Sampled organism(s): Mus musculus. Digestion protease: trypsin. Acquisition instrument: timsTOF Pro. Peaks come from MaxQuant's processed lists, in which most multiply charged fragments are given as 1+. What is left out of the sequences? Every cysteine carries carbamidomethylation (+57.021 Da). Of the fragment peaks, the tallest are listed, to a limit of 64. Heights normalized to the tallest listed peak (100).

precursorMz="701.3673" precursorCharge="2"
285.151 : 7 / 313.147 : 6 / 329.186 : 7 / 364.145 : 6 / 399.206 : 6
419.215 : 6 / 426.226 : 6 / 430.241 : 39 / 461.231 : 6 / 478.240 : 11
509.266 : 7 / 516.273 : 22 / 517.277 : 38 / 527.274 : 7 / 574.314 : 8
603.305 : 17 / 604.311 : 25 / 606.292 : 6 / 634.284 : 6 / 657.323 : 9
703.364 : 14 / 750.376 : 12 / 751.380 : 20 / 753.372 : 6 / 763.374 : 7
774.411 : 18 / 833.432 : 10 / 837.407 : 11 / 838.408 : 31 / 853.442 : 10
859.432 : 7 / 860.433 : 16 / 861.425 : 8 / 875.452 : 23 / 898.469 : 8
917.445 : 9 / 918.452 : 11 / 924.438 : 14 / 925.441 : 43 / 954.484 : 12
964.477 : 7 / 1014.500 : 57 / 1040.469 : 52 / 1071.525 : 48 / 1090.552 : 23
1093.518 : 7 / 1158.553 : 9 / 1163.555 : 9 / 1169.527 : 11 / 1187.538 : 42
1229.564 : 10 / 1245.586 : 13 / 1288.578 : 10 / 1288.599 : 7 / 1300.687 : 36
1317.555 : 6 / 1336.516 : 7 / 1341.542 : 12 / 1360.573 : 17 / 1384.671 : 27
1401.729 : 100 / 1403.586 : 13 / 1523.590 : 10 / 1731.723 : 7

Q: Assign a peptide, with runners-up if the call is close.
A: TPLSQTASSVPWK - near certain

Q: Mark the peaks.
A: 430.241 y3 | 509.266 b5-H2O | 527.274 b5 | 703.364 y6 | 774.411 y7 | 875.452 y8 | 954.484 b10-H2O | 1090.552 y10 | 1300.687 y12 | 1401.729 precursor

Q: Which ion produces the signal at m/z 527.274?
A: m/z 527.274: b5, the first 5 residues (TPLSQ), charge 1+.